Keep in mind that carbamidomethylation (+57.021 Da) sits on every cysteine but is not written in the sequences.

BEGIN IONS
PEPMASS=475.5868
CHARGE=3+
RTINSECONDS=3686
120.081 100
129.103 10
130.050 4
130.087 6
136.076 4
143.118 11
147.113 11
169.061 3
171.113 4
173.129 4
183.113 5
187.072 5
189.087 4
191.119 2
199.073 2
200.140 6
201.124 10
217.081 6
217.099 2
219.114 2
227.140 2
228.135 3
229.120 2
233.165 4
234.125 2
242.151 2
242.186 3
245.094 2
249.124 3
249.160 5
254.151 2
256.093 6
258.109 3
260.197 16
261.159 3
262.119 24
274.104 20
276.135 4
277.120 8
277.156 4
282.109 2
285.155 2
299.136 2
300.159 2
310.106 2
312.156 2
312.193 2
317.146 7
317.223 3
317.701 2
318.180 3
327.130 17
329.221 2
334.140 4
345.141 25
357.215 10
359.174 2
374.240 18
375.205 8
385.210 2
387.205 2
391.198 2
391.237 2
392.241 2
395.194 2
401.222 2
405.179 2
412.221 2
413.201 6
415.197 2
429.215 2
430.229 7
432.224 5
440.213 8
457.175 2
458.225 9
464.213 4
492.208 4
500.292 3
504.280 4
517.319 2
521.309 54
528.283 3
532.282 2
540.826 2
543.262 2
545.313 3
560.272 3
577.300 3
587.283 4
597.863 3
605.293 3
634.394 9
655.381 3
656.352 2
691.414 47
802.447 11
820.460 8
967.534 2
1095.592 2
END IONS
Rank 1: ISEGAFEGLFNLK
Confidence: very strong
Not ruled out: none close
Calculated monoisotopic mass: 1423.7347 Da
Mass error: +2.7 ppm
Source protein: Leucine-rich repeat-containing protein 4 (LRRC4, Q9HBW1)
Neutral mass: 1423.739 Da
Peak labels: 147.113 is y1; 260.197 is y2; 374.240 is y3; 521.309 is y4; 261.159 is y4 2+; 634.394 is y5; 317.701 is y5 2+; 691.414 is y6; 820.460 is y7; 967.534 is y8; 1095.592 is y10; 201.124 is b2; 458.225 is b5; 605.293 is b6; 129.103 is y1-H2O; 130.087 is y1-NH3; 242.186 is y2-H2O; 357.215 is y3-NH3; 504.280 is y4-NH3; 802.447 is y7-H2O; 183.113 is b2-H2O; 312.156 is b3-H2O; 440.213 is b5-H2O; 587.283 is b6-H2O; 173.129 is a2; 430.229 is a5; 577.300 is a6; 143.118 is internal-GL-CO; 169.061 is internal-EG-H2O; 171.113 is internal-GL; 187.072 is internal-EG; 189.087 is internal-SE-CO; 191.119 is internal-AF-CO; 199.073 is internal-SE-H2O; 200.140 is internal-NL-CO; 217.081 is internal-SE; 219.114 is internal-AF; 228.135 is internal-NL; 234.125 is internal-FN-CO; 249.124 is internal-FE-CO; 256.093 is internal-SEG-H2O; 258.109 is internal-EGA; 262.119 is internal-FN; 274.104 is internal-SEG; 276.135 is internal-GAF; 277.120 is internal-FE; 300.159 is internal-EGL; 318.180 is internal-GLF; 334.140 is internal-FEG; 345.141 is internal-SEGA; 375.205 is internal-LFN; 405.179 is internal-EGAF; 432.224 is internal-GLFN; 120.081 is immonium F

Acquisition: The sample material stems from Homo sapiens. Fragment ions were generated by HCD.